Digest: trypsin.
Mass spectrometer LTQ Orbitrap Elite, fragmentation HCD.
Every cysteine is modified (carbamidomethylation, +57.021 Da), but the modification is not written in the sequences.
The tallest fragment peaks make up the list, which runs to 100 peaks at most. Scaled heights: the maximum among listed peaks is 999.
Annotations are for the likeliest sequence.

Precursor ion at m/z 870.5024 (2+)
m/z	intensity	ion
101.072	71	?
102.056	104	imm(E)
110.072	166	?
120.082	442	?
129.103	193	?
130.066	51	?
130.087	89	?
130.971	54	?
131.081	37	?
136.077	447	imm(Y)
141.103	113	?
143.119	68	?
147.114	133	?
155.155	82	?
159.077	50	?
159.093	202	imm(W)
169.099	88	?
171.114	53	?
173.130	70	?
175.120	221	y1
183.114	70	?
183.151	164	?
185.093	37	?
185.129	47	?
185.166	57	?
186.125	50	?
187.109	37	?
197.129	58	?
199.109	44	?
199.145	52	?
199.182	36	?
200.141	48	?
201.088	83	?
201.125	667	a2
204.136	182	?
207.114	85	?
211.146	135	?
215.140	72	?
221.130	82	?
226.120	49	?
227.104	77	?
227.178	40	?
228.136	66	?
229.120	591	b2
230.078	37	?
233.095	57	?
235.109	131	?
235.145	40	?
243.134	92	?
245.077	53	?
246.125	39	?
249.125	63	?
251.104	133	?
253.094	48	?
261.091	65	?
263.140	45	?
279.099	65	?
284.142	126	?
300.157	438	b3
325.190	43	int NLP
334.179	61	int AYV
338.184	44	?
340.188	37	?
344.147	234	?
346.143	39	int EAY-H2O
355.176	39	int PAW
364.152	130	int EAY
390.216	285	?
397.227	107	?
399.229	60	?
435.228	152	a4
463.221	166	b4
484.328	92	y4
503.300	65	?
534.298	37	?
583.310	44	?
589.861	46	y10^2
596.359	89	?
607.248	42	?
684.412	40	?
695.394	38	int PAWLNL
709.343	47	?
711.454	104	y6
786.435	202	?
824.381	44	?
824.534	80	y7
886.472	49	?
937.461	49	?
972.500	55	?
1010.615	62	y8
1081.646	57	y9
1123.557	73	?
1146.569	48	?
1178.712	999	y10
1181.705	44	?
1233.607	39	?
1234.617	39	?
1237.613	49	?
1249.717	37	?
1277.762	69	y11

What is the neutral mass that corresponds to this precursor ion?
1738.990 Da [(m/z − 1.00728) × 2].

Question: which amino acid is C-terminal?
That is arginine (R).

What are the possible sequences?
VEAYVPAWLNLPVIR
Confidence in the match: 99%

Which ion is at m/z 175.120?
The ion at m/z 175.120 is y1, corresponding to the last residue (R), charge 1+.